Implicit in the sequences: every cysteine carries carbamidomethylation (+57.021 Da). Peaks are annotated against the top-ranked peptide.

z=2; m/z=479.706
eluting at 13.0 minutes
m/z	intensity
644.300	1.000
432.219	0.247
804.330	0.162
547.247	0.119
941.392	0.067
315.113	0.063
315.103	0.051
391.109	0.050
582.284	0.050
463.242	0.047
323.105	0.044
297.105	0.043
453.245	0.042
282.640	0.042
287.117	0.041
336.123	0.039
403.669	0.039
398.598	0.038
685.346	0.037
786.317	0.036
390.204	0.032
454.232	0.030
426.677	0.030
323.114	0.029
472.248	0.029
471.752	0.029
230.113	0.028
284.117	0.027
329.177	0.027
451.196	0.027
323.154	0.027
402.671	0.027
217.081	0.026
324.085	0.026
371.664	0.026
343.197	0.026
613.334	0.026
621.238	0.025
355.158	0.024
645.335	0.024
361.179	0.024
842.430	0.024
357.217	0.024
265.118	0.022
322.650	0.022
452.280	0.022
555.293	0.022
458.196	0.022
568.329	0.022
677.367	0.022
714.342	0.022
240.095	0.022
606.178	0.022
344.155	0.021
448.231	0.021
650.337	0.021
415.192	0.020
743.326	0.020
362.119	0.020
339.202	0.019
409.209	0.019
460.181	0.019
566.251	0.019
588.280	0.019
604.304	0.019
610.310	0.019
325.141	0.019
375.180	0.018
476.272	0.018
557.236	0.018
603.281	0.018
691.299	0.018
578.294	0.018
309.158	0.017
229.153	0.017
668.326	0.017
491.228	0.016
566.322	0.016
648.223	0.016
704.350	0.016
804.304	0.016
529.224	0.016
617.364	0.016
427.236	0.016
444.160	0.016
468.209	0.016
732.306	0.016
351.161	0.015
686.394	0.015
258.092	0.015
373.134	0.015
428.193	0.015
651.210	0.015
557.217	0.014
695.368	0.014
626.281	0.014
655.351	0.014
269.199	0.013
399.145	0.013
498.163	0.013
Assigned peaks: int. PC 258.092; y5-H2O 2+ 265.118; a3 287.117; b3-H2O 297.105; b3 315.113; y6 2+ 322.650; y3-NH3 344.155; int. PDAA 355.158; y3 361.179; int. DAAD 373.134; y7 2+ 402.671; y4-NH3 415.192; y4 432.219; y8 2+ 451.196; y5 547.247; y6-H2O 626.281; y6 644.300; y7-H2O 786.317; y7 804.330
Top candidate: GPCPDAADR
Est. probability: 0.99
Formula: C37H59N13O15S
Monoisotopic mass: 957.3974 Da
Explained intensity: 50%
Cleavages seen: 6 of 8
Protein: Ribonucleoside-diphosphate reductase (CCNA_03607, A0A0H3CC10)
Protein positions: 429-437
Order not fixed by the main ion series: A7-R9

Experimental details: The sample originates from Caulobacter vibrioides NA1000. Conditions of this sample: strain: NA1000; material: whole cells. Digestion was done with trypsin. The mass spectrometer was timsTOF Pro.